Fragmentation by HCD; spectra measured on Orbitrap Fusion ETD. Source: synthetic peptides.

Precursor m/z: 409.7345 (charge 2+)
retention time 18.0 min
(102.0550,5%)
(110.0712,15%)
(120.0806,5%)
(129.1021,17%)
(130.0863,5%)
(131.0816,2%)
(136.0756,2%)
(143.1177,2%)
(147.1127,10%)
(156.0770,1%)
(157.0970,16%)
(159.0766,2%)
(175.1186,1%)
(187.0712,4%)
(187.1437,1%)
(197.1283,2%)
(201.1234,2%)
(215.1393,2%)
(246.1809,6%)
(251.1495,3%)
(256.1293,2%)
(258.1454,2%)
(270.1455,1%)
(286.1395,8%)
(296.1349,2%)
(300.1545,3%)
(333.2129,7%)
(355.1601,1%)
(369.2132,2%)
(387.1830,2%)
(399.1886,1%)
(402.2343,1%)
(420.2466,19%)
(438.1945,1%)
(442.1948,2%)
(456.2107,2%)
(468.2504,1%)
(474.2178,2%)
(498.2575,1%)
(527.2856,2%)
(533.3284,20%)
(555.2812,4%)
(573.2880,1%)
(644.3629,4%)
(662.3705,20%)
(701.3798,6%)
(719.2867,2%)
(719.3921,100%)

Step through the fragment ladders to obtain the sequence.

The precursor at m/z 409.7345 with charge 2+ has a neutral mass of 817.454 Da.

y-ion ladder, read starting at the C-terminus, from H2O plus a proton (19.018):
y1 147.1127: +128.0949 = K
y2 246.1809: +99.0682 = V
y3 333.2129: +87.0320 = S
y4 420.2466: +87.0337 = S
y5 533.3284: +113.0818 = L/I
y6 662.3705: +129.0421 = E
y7 719.3921: +57.0216 = G
Between the last y ion and the whole peptide (MH+): 99.07 = V

b series read N-terminus first; origin at a proton (1.007):
b 157.0970: +156.0897 = possibly R, or G + V
b 286.1395: +129.0425 = E
b 573.2880: +287.1485 = possibly M + R
Remainder from the last b ion to MH+ minus water: 227.16 = possibly K + V

The peptide assignment is VGEISSVK, for which the calculated mass is 817.455 Da. Note that the steps do not separate L from I.

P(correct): 0.99
Fragment ions:
719.3921: y7
662.3705: y6
533.3284: y5
420.2466: y4
129.1021: a2
157.0970: b2
147.1127: y1
286.1395: b3
333.2129: y3
246.1809: y2
701.3798: y7-H2O
130.0863: y1-NH3
102.0550: Imm-E
187.0712: int GE
644.3629: y6-H2O
555.2812: b6-H2O
300.1545: int GEI
387.1830: int GEIS
201.1234: int IS
159.0766: int GE-CO
258.1454: a3
402.2343: y4-H2O
573.2880: b6